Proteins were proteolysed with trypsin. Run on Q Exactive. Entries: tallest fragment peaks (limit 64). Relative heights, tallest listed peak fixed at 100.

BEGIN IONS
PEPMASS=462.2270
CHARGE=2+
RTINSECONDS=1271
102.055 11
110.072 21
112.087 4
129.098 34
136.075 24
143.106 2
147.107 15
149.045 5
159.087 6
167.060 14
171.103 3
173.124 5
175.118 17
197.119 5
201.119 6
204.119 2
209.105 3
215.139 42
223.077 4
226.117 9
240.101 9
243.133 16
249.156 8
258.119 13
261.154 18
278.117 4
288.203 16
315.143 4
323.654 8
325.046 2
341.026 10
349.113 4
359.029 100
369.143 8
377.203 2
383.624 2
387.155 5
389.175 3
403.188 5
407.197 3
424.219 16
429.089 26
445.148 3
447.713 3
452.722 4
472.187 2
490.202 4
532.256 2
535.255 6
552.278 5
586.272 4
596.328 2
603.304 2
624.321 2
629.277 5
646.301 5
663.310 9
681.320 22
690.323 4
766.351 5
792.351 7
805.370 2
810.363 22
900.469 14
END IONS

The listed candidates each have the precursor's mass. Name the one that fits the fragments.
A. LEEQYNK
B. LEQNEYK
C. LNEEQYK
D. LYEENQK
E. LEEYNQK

(A)
Tally of matched b and y ions: 6 for A, 3 for B, 1 for C, 1 for D and 4 for E.

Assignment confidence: very high, 99%
Peaks accounted for:
- a2, 215.139
- Imm-Y, 136.075
- y6, 810.363
- y5, 681.320
- y2, 261.154
- y3, 424.219
- b2, 243.133
- Imm-E, 102.055
- y6-H2O, 792.351
- y4-NH3, 535.255
- y4, 552.278
- y3-NH3, 407.197